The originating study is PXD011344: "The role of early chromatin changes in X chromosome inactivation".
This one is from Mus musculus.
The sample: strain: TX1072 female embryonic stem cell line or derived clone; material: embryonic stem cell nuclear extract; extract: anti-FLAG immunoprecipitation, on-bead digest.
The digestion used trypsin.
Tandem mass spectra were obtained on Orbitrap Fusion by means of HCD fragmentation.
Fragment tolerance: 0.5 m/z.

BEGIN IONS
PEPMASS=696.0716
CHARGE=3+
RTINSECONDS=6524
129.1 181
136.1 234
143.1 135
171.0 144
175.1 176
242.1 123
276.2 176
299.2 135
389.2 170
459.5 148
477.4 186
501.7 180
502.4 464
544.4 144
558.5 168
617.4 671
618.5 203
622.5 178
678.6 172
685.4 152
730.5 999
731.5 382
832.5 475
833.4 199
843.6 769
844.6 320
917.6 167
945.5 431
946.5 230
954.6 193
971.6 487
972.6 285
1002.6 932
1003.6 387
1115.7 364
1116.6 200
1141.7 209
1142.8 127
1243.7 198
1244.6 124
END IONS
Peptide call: AQLRSEFIGLQLLDILTR
Probability correct: 99%
Close rivals: none found
Precursor error: -0.8 ppm
Cleavages seen: 12 of 17
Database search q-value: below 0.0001
Protein match: Inverted formin-2 (Inf2, Q0GNC1)
Neutral mass: 2085.193 Da
Residues whose order the peaks leave open: A1-E6
Peak annotations:
y1	175.1
y2	276.2
y3	389.2
y4	502.4
y5	617.4
y6	730.5
y7	843.6
y8	971.6
y10	1141.7
b6	685.4
b7	832.5
b8	945.5
b9	1002.6
b9++	501.7
b10	1115.7
b10++	558.5
b11	1243.7
b11++	622.5
y8-NH3	954.6
a8	917.6
y5 isotope	618.5
y6 isotope	731.5
b7 isotope	833.4
y7 isotope	844.6
b8 isotope	946.5
y8 isotope	972.6
b9 isotope	1003.6
b10 isotope	1116.6
y10 isotope	1142.8
b11 isotope	1244.6